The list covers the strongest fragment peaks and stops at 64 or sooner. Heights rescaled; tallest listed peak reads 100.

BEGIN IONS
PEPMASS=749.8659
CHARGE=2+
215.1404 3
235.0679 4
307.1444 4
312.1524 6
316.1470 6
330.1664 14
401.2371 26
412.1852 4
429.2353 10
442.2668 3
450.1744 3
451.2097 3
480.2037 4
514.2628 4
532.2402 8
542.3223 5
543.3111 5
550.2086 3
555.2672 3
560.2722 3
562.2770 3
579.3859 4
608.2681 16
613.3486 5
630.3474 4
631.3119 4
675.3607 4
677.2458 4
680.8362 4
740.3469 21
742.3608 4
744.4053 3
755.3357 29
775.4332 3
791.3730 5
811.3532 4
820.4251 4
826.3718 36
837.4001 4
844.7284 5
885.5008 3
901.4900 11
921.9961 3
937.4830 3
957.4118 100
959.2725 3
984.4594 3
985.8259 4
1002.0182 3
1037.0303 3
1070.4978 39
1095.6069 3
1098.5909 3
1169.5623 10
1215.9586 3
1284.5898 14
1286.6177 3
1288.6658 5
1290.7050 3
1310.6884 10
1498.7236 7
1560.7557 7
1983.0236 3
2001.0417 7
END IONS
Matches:
1) ITDVIMAFQAMCR: 0.99
PTMs: none
Chemical formula: C64H107N17O18S3
Mass error: +2.0 ppm
Matched intensity: 60%
Cleavages seen: 8 of 12
Protein match: Myosin-11 (MYH11, P35749)
Residues: 786-798
Order taken from the database: I1-T2, A10-R13
Fragment matches:
y4 480.20
y5 608.27
y6 755.34
y7 826.37
y8 957.41
y9 1070.50
y10 1169.56
y11 1284.59
b2 215.14
b3 330.17
b4 429.24
b5 542.32
b7 744.41
b3-H2O 312.15
a4 401.24
prec 1498.72

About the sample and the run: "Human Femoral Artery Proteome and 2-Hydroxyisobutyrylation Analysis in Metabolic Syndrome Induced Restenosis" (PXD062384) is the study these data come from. The sample was prepared from Homo sapiens. Digestion enzyme: trypsin. Measurements were performed with timsTOF Pro as the instrument. These are deconvoluted peaks, so an ion of higher charge, the precursor included, can appear at its 1+ m/z.